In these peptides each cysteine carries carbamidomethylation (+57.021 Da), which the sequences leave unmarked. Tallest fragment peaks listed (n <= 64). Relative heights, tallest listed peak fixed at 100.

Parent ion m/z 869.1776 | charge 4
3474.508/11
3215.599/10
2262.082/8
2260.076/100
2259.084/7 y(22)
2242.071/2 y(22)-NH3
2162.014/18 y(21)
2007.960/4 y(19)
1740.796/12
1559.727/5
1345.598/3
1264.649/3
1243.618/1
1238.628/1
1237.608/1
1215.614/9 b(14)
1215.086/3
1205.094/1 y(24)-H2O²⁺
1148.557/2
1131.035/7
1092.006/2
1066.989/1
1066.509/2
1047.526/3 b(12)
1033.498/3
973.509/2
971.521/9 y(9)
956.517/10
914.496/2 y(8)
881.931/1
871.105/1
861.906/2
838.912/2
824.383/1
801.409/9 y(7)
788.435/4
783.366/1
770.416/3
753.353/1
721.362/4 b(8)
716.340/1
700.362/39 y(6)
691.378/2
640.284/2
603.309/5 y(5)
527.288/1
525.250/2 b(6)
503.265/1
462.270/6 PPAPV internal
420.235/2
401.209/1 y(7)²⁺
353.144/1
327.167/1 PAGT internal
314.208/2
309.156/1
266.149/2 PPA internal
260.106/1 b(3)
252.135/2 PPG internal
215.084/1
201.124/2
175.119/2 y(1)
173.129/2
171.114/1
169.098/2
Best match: GAMPPAPVPAGTPAPPGPATMMPDGTLGLTPPTTER and a sodium ion in place of a proton (+21.982 Da), position not fixed by the fragments
Est. probability: 0.40
Precursor neutral mass: 3472.681 Da

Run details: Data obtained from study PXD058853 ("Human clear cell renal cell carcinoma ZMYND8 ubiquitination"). Organism of origin: Homo sapiens. The study asks how the ubiquitin ligase adaptor SPOP modifies ZMYND8 in clear cell renal cell carcinoma and drives mTOR inhibitor resistance. For this dataset, tagged ZMYND8 was co-expressed with ubiquitin and SPOP in 293T cells and immunopurified (anti-HA or anti-Flag) to map ubiquitination sites. The sample: strain: HEK293T; material: cell lysate immunoprecipitate; genotype: overexpression of tagged ZMYND8, ubiquitin and SPOP. Enzymatic digestion was performed using trypsin. Instrument used: LTQ Orbitrap Elite. Fragment m/z values are singly charged equivalents where a charge could be assigned, and as recorded otherwise.